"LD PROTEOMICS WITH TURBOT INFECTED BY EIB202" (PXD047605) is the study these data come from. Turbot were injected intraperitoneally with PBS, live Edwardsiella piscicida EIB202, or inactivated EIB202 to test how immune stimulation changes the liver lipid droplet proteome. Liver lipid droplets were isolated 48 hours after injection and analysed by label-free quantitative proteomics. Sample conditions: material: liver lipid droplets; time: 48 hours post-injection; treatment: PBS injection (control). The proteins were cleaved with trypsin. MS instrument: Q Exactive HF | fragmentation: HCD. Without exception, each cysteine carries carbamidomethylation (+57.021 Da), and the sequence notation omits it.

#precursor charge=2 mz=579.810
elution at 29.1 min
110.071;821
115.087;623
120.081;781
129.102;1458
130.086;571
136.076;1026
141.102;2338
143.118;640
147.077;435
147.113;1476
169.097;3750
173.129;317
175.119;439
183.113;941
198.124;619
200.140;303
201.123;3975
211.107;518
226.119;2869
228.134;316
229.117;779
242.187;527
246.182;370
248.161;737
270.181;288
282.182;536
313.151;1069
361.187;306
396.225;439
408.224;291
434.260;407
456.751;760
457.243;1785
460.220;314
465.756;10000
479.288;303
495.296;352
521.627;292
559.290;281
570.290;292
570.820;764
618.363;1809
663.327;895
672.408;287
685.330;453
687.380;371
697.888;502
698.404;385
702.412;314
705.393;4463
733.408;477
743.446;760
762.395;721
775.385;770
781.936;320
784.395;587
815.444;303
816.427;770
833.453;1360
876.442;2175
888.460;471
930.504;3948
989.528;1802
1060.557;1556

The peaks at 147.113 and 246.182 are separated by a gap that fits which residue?
Delta = 99.069; match: valine (V) (residue mass 99.068).

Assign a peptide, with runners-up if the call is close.
EVPQSPFQVK (prob. 99%)

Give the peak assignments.
y8^2 at 465.756, y6 at 705.393, a2 at 201.123, y8 at 930.504, internal PQ at 226.119, y5 at 618.363, y8-NH3^2 at 457.243, y1 at 147.113, y1-H2O at 129.102, y7 at 833.453, internal PQS at 313.151, imm F at 120.081, b2 at 229.117, y7-NH3 at 816.427, y8-H2O^2 at 456.751, internal PQ-CO at 198.124, y1-NH3 at 130.086, b2-H2O at 211.107, internal PQSPFQ at 685.330, y6-H2O at 687.380, y2 at 246.182, internal QV at 228.134, internal QSPF at 460.220, y7-H2O at 815.444, internal QV-CO at 200.140, y7-H2O^2 at 408.224

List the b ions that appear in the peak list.
b2.

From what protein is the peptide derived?
Filamin B (FLNB, A0A8D3E788), residues 838 to 847 (shared; other genes: 1).